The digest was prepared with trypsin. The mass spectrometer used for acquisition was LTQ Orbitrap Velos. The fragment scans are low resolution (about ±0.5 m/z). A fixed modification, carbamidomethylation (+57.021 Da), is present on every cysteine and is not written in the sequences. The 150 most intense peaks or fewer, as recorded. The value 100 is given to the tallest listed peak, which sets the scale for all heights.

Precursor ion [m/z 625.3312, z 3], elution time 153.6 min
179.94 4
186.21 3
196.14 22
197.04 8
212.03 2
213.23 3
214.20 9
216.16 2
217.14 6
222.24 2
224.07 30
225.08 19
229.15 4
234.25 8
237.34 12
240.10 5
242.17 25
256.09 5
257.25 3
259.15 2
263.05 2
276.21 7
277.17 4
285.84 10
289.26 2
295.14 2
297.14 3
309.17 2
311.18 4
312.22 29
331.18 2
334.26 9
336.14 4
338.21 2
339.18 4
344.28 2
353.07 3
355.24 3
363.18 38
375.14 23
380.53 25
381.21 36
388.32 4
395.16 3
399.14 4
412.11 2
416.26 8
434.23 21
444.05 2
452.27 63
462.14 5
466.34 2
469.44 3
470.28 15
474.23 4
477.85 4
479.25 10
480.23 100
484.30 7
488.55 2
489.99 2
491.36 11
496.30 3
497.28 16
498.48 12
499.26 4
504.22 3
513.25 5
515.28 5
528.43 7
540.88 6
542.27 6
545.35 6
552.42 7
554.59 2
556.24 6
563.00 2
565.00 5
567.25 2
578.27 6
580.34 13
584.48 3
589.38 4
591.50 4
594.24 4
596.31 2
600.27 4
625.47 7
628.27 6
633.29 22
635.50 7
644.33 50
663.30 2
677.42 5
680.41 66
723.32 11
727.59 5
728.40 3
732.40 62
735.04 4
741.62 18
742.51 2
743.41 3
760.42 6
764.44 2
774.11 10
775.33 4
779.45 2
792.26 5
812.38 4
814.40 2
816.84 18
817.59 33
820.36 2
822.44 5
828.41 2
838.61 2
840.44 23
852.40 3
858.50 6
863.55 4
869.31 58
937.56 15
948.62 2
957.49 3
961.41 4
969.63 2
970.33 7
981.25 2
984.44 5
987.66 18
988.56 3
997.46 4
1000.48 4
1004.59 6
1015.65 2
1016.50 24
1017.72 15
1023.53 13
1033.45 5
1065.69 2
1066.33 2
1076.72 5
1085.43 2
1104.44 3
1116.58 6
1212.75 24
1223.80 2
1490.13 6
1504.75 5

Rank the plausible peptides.
QLSSVFPVFHVEEVEK
Match probability: 0.99

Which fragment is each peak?
680.41 → y11++
732.40 → y6+
869.31 → y7+
644.33 → b6-H2O+
224.07 → b2-H2O+
312.22 → b3-NH3+
242.17 → b2+
1212.75 → y10+
1016.50 → y8+
840.44 → b8-H2O+
375.14 → y3+
633.29 → y5+
816.84 → y14++
497.28 → b5-H2O+
214.20 → a2+
416.26 → b4+
276.21 → y2+
858.50 → b8+
515.28 → b5+
311.18 → b3-H2O+
504.22 → y4+
852.40 → y7-NH3+